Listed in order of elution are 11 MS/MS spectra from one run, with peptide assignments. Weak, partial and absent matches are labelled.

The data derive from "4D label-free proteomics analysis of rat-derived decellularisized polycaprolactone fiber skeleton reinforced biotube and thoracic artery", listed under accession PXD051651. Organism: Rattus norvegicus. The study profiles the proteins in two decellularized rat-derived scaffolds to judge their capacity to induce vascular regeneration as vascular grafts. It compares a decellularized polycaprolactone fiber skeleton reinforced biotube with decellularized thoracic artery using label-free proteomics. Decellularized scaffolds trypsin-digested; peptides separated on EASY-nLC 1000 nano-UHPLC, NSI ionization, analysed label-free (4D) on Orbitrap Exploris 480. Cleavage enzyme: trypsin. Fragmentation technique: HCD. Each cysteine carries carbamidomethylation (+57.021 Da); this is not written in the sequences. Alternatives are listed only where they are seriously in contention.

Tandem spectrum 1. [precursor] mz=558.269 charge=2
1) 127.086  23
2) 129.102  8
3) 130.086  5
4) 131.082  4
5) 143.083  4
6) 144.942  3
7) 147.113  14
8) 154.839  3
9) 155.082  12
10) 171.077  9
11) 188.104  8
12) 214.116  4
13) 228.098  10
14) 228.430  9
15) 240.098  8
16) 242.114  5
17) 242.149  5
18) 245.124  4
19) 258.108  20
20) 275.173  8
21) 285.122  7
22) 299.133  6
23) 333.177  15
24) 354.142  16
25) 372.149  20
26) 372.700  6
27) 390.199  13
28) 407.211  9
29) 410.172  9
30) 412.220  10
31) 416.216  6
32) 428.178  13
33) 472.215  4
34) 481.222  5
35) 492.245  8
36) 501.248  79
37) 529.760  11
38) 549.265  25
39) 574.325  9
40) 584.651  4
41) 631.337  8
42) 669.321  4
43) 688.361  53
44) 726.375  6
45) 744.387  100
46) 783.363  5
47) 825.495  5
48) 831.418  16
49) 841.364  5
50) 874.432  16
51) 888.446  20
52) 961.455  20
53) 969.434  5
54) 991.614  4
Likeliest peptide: GGP(ox)GSP(ox)GP(ox)KGEK
How sure: likely, 75%
Peak annotations:
y1 147.113
y3 333.177
y5 574.325
y6 631.337
y7 744.387
y7++ 372.700
y8 831.418
y8++ 416.216
y9 888.446
y10++ 501.248
y11++ 529.760
b3 228.098
b4 285.122
b5 372.149
b9 783.363
b11 969.434
y1-H2O 129.102
y1-NH3 130.086
y7-H2O 726.375
y8-H2O++ 407.211
y10-H2O++ 492.245
b5-H2O 354.142
precursor-H2O++ 549.265
GP(ox)-CO internal 143.083
GP(ox) internal 171.077
P(ox)GS-H2O internal 240.098
P(ox)K internal 242.149
P(ox)GS internal 258.108
P(ox)GP(ox)K internal 412.220
P(ox)GSP(ox)G internal 428.178

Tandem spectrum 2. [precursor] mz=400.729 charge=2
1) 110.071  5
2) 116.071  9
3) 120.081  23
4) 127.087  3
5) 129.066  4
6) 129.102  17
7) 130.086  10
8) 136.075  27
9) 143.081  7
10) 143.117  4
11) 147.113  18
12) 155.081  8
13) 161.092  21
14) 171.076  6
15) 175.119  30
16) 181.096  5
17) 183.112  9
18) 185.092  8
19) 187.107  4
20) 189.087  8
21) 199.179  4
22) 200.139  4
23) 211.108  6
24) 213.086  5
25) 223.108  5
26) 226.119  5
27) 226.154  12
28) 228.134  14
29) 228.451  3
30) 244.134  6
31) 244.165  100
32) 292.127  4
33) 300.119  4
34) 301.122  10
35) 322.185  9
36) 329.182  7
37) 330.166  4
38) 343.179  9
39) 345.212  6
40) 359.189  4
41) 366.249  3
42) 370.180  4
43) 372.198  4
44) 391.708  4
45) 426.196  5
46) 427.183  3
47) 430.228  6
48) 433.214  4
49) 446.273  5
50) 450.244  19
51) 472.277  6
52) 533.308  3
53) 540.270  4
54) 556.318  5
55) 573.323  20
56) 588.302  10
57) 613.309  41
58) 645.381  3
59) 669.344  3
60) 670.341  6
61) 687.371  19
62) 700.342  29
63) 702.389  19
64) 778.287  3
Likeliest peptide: LNTLDPK
How sure: confident, 99%
Peak annotations:
y1 147.113
y2 244.165
y3 359.189
y4 472.277
y5 573.323
y6 687.371
b2 228.134
b3 329.182
y1-H2O 129.102
y1-NH3 130.086
y2-H2O 226.154
y6-NH3 670.341
b2-NH3 211.108
b5-NH3 540.270
a2 200.139
TLD internal 330.166

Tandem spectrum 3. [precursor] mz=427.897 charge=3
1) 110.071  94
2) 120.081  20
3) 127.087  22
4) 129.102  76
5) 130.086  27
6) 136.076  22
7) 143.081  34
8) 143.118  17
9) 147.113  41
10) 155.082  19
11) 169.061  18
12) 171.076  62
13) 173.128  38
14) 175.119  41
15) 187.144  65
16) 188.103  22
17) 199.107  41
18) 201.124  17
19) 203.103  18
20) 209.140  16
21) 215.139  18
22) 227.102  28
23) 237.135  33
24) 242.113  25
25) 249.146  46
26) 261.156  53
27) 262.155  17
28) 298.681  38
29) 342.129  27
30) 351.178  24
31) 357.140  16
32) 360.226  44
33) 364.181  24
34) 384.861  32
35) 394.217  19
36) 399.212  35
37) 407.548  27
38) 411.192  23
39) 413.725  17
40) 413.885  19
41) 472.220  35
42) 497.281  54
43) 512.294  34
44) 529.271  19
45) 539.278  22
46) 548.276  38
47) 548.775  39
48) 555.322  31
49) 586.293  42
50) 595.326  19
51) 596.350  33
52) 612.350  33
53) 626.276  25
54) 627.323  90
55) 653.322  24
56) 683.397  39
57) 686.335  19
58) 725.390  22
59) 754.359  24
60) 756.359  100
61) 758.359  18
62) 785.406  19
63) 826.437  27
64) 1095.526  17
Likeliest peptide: TLT(-h2o)GTTEVHVNK
How sure: possible, 45%
Close rivals: TLTGT(-h2o)TEVHVNK [possible, 45%]
Same sequence; the site is what is uncertain.
Peak annotations under the best match:
y1 147.113
y2 261.156
y3 360.226
y4 497.281
y4++ 249.146
y5 596.350
y5++ 298.681
y6 725.390
y7 826.437
y7++ 413.725
y11+++ 394.217
b2 215.139
b7 686.335
b8 785.406
y1-H2O 129.102
y1-NH3 130.086
b6-H2O 539.278
a2 187.144
T(-h2o)GT internal 242.113
HVN internal 351.178
Imm-H 110.071

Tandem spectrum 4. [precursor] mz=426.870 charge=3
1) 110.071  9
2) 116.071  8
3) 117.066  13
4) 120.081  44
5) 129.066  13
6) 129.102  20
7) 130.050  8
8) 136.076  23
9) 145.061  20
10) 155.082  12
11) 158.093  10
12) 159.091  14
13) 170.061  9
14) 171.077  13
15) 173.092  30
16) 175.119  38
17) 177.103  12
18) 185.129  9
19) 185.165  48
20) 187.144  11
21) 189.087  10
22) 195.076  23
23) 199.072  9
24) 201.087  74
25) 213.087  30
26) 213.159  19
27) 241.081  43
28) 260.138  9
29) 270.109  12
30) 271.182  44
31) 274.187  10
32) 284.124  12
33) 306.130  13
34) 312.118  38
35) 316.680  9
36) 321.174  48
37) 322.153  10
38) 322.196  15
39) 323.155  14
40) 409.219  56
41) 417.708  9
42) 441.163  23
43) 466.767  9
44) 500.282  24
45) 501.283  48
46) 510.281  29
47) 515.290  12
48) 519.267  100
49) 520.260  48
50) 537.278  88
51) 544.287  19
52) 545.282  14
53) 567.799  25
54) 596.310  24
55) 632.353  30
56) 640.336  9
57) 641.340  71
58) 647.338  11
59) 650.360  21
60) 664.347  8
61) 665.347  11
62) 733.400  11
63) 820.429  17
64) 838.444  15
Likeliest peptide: EEAEST(-h2o)LQSFR
How sure: likely, 65%
Close rivals: EEAES(-h2o)TLQSFR [unlikely, 10%]; EEAE(-h2o)STLQSFR [unlikely, 5%]
Same sequence; the site is what is uncertain.
Peak annotations under the best match:
y1 175.119
y3 409.219
y4 537.278
y5 650.360
y6 733.400
y7 820.429
y1-NH3 158.093
y4-H2O 519.267
y4-H2O++ 260.138
y5-H2O 632.353
y5-H2O++ 316.680
b2-H2O 241.081
b3-H2O 312.118
b4-H2O 441.163
Imm-F 120.081

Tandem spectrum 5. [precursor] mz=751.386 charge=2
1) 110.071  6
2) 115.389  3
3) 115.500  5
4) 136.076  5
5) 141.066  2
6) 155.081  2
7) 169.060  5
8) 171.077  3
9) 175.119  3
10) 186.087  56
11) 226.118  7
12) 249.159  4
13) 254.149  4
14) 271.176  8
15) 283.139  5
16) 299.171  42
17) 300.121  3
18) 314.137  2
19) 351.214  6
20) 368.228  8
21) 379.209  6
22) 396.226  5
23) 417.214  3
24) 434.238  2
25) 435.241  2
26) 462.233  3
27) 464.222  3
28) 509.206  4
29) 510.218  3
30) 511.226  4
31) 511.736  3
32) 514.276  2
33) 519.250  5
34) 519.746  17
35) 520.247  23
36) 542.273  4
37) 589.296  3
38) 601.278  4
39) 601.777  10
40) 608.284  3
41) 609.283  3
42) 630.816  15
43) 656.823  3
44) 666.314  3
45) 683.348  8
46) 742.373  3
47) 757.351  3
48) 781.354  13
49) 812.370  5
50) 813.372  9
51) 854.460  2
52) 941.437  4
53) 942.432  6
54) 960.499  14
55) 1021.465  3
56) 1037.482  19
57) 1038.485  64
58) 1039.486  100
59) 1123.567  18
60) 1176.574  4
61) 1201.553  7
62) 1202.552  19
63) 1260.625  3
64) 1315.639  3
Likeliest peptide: GALHYSDEVEIIR
How sure: possible, 60%
Peak annotations:
y1 175.119
y8 960.499
y9 1123.567
y10 1260.625
y10++ 630.816
b4 379.209
b5 542.273
y2-NH3 271.176
a4 351.214
a5 514.276
Imm-H 110.071
Imm-Y 136.076

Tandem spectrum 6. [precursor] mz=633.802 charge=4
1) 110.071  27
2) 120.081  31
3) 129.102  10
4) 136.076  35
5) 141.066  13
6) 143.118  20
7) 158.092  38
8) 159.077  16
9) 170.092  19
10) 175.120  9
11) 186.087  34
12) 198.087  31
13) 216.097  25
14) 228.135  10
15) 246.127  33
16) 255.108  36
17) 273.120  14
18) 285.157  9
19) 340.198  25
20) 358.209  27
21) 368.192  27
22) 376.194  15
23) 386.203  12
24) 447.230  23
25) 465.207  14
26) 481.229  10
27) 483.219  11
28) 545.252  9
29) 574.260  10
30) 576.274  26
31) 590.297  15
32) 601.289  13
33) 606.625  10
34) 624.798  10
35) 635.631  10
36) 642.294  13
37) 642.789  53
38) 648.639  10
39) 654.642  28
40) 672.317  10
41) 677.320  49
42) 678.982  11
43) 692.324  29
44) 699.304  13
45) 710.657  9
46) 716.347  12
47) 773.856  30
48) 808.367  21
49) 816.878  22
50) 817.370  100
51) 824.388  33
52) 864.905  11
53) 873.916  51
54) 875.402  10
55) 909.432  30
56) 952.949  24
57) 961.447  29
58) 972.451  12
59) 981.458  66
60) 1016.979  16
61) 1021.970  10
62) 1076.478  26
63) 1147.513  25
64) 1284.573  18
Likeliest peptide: GGTGLNAGSALSYVHAN(deam)HFTEAGGSR
How sure: confident, 99%
Peak annotations:
y1 175.120
y4 376.194
y5 447.230
y6 576.274
y7 677.320
y8 824.388
y9 961.447
y9++ 481.229
y10 1076.478
y11 1147.513
y11++ 574.260
y12 1284.573
y12++ 642.789
y13++ 692.324
y14++ 773.856
y15++ 817.370
y15+++ 545.252
y16++ 873.916
y17++ 909.432
y17+++ 606.625
y18++ 952.949
y18+++ 635.631
y19++ 981.458
y19+++ 654.642
y20++ 1016.979
b3 216.097
b4 273.120
b5 386.203
y1-NH3 158.092
y15-H2O++ 808.367
y16-H2O++ 864.905
y19-H2O++ 972.451
b3-H2O 198.087
b4-H2O 255.108
b5-H2O 368.192
b6-NH3 483.219
a5 358.209
GT-H2O internal 141.066
GT internal 159.077
NA internal 186.087
LN internal 228.135
GLN internal 285.157
Imm-H 110.071
Imm-F 120.081
Imm-Y 136.076

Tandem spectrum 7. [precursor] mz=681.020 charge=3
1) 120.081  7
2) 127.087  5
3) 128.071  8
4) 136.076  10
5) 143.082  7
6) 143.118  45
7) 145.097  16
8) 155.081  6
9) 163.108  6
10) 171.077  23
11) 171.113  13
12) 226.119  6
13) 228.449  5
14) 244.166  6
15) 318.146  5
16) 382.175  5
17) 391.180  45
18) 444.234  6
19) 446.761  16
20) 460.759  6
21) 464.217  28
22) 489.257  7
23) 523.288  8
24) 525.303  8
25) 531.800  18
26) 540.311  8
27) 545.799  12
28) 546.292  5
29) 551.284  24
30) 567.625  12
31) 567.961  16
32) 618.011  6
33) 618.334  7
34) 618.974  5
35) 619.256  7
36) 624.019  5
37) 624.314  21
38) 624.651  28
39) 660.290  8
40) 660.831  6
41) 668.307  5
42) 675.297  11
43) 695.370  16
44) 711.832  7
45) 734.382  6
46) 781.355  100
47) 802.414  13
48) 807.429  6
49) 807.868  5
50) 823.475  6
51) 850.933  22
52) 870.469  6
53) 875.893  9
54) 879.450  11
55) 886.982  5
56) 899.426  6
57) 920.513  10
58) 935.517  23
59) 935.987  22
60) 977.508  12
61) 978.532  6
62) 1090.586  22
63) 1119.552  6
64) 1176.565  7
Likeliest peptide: GLP(ox)GPP(ox)GIKGP(ox)AGIP(ox)GFP(ox)GM(ox)K
How sure: possible, 60%
Close rivals: GLP(ox)GP(ox)P(ox)GIKGPAGIP(ox)GFP(ox)GM(ox)K [unlikely, 15%]
Same sequence; the site is what is uncertain.
Peak annotations under the best match:
y4 464.217
y6 668.307
y7 781.355
y7++ 391.180
y13++ 660.831
y16++ 802.414
y17++ 850.933
y18++ 879.450
y19++ 935.987
y19+++ 624.314
b2 171.113
b6 551.284
b12 1090.586
b12++ 545.799
a2 143.118
a6 523.288
GP-CO internal 127.087
P(ox)G-CO internal 143.082
GP internal 155.081
P(ox)G internal 171.077
P(ox)GF internal 318.146
Imm-F 120.081
y19+++ M+1 624.651

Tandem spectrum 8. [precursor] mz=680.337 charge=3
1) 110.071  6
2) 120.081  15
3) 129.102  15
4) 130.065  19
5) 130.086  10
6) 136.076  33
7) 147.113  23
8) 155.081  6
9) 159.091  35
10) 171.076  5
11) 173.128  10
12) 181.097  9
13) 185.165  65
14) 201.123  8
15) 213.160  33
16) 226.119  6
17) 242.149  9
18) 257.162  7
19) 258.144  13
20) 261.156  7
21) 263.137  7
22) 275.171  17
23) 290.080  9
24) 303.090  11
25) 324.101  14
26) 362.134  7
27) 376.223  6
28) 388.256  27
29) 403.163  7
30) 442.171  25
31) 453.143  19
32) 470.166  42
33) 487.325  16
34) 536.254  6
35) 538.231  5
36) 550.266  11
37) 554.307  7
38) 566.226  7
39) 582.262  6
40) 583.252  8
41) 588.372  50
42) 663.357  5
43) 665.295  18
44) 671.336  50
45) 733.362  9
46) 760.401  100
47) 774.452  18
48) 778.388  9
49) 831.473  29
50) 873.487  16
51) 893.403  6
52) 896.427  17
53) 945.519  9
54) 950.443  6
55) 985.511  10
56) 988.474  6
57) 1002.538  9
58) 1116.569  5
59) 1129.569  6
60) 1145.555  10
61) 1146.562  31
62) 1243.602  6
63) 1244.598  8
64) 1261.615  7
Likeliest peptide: LVYCEIDGSGNGWTVLQK
How sure: confident, 99%
Peak annotations:
y1 147.113
y2 275.171
y3 388.256
y4 487.325
y5 588.372
y6 774.452
y7 831.473
y8 945.519
y9 1002.538
y12 1261.615
b2 213.160
b3 376.223
b4 536.254
b5 665.295
b6 778.388
b7 893.403
y1-H2O 129.102
y1-NH3 130.086
y2-H2O 257.162
y2-NH3 258.144
y9-NH3 985.511
y11-NH3 1129.569
y12-H2O 1243.602
y12-NH3 1244.598
a2 185.165
TV-CO internal 173.128
TV internal 201.123
LQ internal 242.149
VY internal 263.137
CE internal 290.080
YC internal 324.101
CEI internal 403.163
YCE internal 453.143
YCEI internal 566.226
Imm-Y 136.076
Imm-W 159.091

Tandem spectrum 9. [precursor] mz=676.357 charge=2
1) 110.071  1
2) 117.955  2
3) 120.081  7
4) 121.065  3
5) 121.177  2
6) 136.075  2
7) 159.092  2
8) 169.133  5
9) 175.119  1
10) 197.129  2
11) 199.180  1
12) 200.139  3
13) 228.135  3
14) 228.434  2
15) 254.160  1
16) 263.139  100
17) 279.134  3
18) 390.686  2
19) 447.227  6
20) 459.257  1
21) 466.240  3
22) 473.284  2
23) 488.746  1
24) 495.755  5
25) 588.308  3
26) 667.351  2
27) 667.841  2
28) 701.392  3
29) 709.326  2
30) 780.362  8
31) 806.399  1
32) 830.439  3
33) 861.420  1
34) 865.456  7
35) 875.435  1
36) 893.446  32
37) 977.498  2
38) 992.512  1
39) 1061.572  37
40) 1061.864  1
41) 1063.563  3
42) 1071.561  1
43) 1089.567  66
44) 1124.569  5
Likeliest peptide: RPPDNEALPVPF
How sure: probable, 90%
Peak annotations:
y2 263.139
y4 459.257
b2 254.160
b4 466.240
b6 709.326
b7 780.362
b7++ 390.686
b8 893.446
b8++ 447.227
b9++ 495.755
b10 1089.567
b8-H2O 875.435
b10-H2O 1071.561
a8 865.456
a10 1061.572
precursor-H2O++ 667.351
precursor-NH3++ 667.841
PV-CO internal 169.133
PV internal 197.129
Imm-F 120.081

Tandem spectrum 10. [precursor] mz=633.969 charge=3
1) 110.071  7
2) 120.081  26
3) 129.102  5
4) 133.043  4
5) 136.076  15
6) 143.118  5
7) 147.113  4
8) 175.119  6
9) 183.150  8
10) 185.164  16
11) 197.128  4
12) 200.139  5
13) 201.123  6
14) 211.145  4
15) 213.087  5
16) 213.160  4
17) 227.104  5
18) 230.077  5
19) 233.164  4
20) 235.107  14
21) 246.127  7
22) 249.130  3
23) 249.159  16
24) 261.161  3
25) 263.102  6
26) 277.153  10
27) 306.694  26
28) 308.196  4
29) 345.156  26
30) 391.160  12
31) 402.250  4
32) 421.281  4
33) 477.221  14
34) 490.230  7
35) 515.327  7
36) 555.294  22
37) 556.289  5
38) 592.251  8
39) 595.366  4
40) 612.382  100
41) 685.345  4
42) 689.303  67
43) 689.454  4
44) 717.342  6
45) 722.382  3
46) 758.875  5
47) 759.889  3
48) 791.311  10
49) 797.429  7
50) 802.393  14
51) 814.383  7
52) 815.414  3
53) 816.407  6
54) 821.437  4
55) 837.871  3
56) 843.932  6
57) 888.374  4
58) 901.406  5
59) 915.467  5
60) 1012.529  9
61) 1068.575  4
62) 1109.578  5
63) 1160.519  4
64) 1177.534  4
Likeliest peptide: DFQVGDEPPILPDMGNR
How sure: confident, 99%
Peak annotations:
y1 175.119
y4 477.221
y5 592.251
y6 689.303
y6++ 345.156
y7 802.393
y8 915.467
y9 1012.529
y10 1109.578
y10++ 555.294
b2 263.102
b3 391.160
b4 490.230
b7 791.311
b8 888.374
a2 235.107
PI-CO internal 183.150
PI internal 211.145
PD internal 213.087
EP internal 227.104
PPI internal 308.196
PPIL internal 421.281
Imm-F 120.081

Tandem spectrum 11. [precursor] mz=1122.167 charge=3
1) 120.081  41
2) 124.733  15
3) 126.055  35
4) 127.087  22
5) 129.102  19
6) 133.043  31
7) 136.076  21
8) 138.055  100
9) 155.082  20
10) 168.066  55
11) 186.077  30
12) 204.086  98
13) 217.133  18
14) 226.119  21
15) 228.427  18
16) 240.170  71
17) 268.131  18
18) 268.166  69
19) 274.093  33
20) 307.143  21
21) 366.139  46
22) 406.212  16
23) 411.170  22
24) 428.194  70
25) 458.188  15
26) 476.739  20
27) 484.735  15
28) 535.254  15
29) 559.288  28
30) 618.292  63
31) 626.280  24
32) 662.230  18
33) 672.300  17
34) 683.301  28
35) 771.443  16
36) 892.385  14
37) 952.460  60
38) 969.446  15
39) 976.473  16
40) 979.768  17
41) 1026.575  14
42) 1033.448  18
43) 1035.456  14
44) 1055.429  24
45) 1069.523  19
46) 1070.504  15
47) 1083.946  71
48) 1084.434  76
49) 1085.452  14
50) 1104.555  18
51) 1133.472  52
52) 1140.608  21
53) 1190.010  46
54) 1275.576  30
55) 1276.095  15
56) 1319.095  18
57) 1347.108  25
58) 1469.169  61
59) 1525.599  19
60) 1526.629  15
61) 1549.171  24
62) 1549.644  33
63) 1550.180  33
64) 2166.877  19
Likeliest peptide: (+26)-QICPFGSGIIVGPDDSAVDMDECKEPDVCK
How sure: possible, 40%
Peak annotations:
y2 307.143
y3 406.212
y5 618.292
y8 1035.456
y12 1525.599
y18++ 1055.429
y19 2166.877
y19++ 1083.946
y20++ 1133.472
y21++ 1190.010
y25++ 1347.108
y27++ 1469.169
y27+++ 979.768
y28++ 1549.171
b1 155.082
b2 268.166
b3 428.194
y1-H2O 129.102
b3-NH3 411.170
b9-NH3 969.446
a1 127.087
a2 240.170
PFGSGI internal 559.288
Imm-F 120.081
Imm-C(cam) 133.043